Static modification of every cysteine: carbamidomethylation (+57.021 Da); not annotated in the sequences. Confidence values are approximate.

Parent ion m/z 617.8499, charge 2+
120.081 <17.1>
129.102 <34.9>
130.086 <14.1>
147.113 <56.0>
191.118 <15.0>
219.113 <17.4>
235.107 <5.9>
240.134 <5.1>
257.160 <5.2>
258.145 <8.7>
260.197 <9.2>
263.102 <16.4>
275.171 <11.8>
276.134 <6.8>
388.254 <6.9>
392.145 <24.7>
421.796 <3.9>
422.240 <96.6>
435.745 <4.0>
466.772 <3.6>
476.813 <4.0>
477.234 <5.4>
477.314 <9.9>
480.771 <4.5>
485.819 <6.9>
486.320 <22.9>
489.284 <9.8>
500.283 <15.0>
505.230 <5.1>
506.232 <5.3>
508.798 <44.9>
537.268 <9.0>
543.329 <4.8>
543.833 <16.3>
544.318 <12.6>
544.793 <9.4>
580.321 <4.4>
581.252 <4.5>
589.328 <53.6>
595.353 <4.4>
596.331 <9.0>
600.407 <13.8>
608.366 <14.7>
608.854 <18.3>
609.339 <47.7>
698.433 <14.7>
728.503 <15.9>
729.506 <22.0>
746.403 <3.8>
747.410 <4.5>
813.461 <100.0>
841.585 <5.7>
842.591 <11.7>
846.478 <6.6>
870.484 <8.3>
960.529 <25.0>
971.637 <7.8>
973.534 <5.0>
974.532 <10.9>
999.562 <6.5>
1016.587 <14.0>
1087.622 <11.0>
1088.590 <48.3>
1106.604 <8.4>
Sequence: FAPRLLDFQK (0.99)
Chemical formula: C59H91N15O14 | Intensity explained: 62% | Bond coverage: 6 of 9
Assigned peaks: 120.081 F immonium | 129.102 y(1)-H2O | 130.086 y(1)-NH3 | 147.113 y(1) | 191.118 a(2) | 219.113 b(2) | 257.160 y(2)-H2O | 258.145 y(2)-NH3 | 275.171 y(2) | 276.134 internal FQ | 422.240 y(3) | 480.771 b(8)²⁺ | 500.283 y(8)-NH3²⁺ | 508.798 y(8)²⁺ | 537.268 y(4) | 544.318 y(9)²⁺ | 544.793 b(9)²⁺ | 595.353 internal PRLLD | 609.339 precursor-NH3²⁺ | 698.433 b(6) | 746.403 y(6)-NH3 | 813.461 b(7) | 960.529 b(8) | 999.562 y(8)-NH3 | 1016.587 y(8) | 1087.622 y(9) | 1088.590 b(9)
Looks chimeric with: FDEIKLVQIK (2+), giving 260.197 y(2) | 263.102 b(2) | 388.254 y(3) | 392.145 b(3) | 505.230 b(4) | 600.407 y(5) | 728.503 y(6) | 841.585 y(7) | 973.534 b(8)

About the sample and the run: Recorded for this sample: run type: standard. Fragmentation mode: HCD. The peptides are synthetic standards.